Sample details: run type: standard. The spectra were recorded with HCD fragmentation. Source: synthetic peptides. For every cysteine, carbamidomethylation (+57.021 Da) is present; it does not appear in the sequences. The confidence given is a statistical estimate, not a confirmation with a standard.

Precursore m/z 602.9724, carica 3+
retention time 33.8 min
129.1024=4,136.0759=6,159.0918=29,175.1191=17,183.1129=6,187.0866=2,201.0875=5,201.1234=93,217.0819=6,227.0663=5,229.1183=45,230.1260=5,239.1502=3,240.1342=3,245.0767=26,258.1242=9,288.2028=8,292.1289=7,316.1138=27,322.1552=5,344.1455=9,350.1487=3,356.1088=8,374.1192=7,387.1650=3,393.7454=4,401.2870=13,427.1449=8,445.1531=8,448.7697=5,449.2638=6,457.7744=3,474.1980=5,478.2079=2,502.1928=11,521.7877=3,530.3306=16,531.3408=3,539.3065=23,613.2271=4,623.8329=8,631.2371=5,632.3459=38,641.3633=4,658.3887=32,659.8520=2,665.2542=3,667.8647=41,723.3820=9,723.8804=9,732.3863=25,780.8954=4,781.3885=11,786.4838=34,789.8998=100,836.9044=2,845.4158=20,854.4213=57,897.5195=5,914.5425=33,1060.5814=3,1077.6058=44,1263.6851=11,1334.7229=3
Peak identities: 136.0759 Imm-Y | 159.0918 Imm-W | 175.1191 y1 | 201.0875 internal EA | 201.1234 a2 | 217.0819 internal ED-28 | 227.0663 internal ED-18 | 229.1183 b2 | 245.0767 internal ED | 258.1242 internal AW | 288.2028 y2 | 292.1289 internal YQ | 316.1138 internal DEA | 322.1552 internal WY-28 | 344.1455 b3 | 350.1487 internal WY | 356.1088 internal EDE-18 | 374.1192 internal EDE | 387.1650 internal EAW | 393.7454 y6^2+ | 401.2870 y3 | 448.7697 y7-18^2+ | 449.2638 y7-17^2+ | 457.7744 y7^2+ | 478.2079 internal WYQ | 502.1928 internal DEAW | 530.3306 y4 | 539.3065 y8^2+ | 623.8329 y9-17^2+ | 632.3459 y9^2+ | 641.3633 y5-17 | 658.3887 y5 | 667.8647 y10^2+ | 723.3820 y11-18^2+ | 723.8804 y11-18^2+ M+1 | 732.3863 y11^2+ | 780.8954 y12-18^2+ | 781.3885 y12-17^2+ | 786.4838 y6 | 789.8998 y12^2+ | 845.4158 y13-18^2+ | 854.4213 y13^2+ | 897.5195 y7-17 | 914.5425 y7 | 1060.5814 y8-17 | 1077.6058 y8 | 1263.6851 y9 | 1334.7229 y10
Ranked matches:
  VEDEAWYQKQELLR	0.99
Precursor error: +0.3 ppm
Bonds covered: 13 of 13
Neutral mass: 1805.895 Da